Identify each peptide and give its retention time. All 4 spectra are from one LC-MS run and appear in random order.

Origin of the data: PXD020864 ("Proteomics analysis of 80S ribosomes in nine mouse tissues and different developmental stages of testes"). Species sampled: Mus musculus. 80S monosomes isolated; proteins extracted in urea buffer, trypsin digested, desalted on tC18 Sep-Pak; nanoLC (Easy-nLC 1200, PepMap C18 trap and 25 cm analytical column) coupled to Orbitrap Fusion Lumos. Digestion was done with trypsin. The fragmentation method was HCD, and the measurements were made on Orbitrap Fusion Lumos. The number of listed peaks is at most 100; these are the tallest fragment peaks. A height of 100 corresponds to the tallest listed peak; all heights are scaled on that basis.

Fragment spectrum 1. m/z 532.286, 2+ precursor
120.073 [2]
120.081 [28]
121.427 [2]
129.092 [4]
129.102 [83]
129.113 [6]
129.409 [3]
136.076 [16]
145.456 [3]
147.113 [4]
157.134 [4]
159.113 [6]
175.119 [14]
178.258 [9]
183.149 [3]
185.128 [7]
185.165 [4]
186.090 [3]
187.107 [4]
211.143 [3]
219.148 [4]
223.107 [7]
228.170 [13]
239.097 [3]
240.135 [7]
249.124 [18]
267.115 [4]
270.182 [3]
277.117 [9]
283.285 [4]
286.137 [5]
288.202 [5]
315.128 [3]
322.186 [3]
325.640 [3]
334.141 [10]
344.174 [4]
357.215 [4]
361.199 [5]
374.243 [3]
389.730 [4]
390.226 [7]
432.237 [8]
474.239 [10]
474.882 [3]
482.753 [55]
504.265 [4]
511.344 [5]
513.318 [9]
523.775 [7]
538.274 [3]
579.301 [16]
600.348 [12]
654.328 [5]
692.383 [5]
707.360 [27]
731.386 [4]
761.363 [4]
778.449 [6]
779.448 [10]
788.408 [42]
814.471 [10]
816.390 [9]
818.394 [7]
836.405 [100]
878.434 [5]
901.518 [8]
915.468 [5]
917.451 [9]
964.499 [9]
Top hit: VKEQFAWR
Assignment confidence: high
What each peak is: y6 (836.405), y7++ (482.753), imm(F) (120.081), y5 (707.360), y4 (579.301), y1 (175.119), b2 (228.170), y7-NH3++ (474.239), y7 (964.499), y3 (432.237), y6-H2O (818.394), parent-NH3++ (523.775), imm(R) (129.113), y2 (361.199), y2-NH3 (344.174), b3 (357.215), b2-NH3 (211.143)
RT (min): 43.5

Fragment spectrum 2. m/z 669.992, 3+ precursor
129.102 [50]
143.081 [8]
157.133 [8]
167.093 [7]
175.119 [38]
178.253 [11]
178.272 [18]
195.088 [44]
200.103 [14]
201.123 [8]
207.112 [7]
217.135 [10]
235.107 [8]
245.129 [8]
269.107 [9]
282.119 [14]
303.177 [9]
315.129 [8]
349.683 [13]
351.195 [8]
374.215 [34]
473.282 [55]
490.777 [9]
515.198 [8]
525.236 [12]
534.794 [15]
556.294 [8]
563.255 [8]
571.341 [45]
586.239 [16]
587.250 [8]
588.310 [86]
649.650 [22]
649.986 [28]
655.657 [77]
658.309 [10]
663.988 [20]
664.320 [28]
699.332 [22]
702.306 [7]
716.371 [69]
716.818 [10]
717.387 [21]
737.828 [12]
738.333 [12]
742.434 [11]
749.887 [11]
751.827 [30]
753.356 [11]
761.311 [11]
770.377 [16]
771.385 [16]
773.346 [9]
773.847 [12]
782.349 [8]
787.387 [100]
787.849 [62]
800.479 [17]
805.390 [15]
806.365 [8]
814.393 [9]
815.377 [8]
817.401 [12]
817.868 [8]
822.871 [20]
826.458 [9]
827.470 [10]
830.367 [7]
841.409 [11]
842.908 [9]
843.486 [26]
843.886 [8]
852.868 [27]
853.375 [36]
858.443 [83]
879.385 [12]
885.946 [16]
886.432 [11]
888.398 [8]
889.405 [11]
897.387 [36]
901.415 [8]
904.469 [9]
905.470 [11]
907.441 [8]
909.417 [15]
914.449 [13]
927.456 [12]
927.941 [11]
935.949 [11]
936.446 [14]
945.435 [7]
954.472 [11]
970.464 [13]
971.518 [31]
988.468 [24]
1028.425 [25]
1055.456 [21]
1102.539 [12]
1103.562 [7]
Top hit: HGSWGSGLDMHTK(+43.01)PWIR
Assignment confidence: fairly high
What each peak is: y4 (571.341), b2 (195.088), y1 (175.119), b9 (897.387), parent-NH3+++ (664.320), y6 (843.486), b10 (1028.425), parent-H2O+++ (663.988), y16++ iso1 (936.446), b3 (282.119), b9-H2O (879.385), y5 (742.434), y16++ (935.949), y6-NH3 (826.458), y7++ (490.777), b8 (782.349), y15++ (907.441), y8++ (556.294), a2 (167.093)
RT (min): 58.5

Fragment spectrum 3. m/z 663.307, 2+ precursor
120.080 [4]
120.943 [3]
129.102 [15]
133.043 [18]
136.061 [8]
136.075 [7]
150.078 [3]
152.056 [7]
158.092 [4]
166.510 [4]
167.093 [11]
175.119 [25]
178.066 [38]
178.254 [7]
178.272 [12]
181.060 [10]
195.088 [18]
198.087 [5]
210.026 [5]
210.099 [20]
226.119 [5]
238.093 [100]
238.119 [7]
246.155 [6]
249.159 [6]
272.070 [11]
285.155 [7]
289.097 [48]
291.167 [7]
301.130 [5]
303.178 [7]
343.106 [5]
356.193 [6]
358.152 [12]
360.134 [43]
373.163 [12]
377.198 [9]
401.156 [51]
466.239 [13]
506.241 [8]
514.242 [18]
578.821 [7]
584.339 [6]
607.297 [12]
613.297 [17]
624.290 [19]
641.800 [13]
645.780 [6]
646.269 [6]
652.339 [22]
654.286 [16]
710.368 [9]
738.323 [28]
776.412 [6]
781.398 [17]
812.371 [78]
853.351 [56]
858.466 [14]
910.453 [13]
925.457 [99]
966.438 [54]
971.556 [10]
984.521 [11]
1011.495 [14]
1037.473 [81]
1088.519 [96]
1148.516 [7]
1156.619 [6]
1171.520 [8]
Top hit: (+43.01)-GHYLC(+57.02)SVYGAR
Assignment confidence: fairly high
What each peak is: b2 (238.093), y8 (925.457), y9 (1088.519), y7 (812.371), b3 (401.156), y1 (175.119), y6 (652.339), a2 (210.099), imm(C(cam)) (133.043), b4 (514.242), y10++ (613.297), y4 (466.239), a3 (373.163), imm(Y) (136.075), y3 (303.178), y2 (246.155), int HY (301.130), y1-NH3 (158.092)
RT (min): 49.9

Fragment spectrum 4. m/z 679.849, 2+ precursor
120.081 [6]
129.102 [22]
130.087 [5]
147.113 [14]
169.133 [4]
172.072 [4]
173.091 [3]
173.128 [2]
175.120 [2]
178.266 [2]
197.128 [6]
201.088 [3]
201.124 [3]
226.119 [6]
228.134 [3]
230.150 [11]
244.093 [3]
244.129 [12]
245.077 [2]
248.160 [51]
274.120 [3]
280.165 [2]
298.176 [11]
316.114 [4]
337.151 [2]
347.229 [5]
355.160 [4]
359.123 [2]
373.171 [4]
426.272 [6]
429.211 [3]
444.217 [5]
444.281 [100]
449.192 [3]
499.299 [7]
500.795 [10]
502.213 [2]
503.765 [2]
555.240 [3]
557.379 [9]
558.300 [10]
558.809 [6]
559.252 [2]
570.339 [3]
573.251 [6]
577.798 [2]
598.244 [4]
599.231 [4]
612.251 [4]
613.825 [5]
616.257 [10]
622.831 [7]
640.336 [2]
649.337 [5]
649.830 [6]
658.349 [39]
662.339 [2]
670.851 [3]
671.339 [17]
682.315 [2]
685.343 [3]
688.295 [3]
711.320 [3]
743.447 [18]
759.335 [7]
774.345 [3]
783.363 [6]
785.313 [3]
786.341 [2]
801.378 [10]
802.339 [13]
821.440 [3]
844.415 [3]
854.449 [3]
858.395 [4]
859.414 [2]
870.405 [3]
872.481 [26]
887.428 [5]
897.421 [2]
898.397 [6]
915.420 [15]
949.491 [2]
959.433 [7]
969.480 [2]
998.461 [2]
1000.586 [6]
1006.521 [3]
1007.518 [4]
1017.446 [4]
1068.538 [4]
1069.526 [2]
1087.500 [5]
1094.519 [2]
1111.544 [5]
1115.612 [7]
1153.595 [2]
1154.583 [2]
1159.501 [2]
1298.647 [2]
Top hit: (+43.01)-AEDKEWIPVTK
Assignment confidence: fairly high
What each peak is: y4 (444.281), y2 (248.160), y7 (872.481), y1-H2O (129.102), y6 (743.447), parent-NH3++ (671.339), b7 (915.420), y1 (147.113), b6 (802.339), int DK (244.129), int PVT (298.176), y2-H2O (230.150), b5 (616.257), y8++ (500.795), y9 (1115.612), y10++ (622.831), y8 (1000.586), int PV (197.128), y4-H2O (426.272), b7-NH3 (898.397), y10-H2O++ (613.825), b9 (1111.544), y1-NH3 (130.087), a7 (887.428), y3 (347.229), b5-H2O (598.244), int EDK (373.171), int PV-CO (169.133), b5-NH3 (599.231), int EDK-H2O (355.160), b6-NH3 (785.313), a6 (774.345), int EWI (429.211), b2 (244.093), int VT (201.124), parent-H2O++ (670.851), int VT-CO (173.128), b3 (359.123), b9-NH3 (1094.519), int EDKE (502.213), int PVT-H2O (280.165), int DKEW (559.252), int ED (245.077)
RT (min): 53.4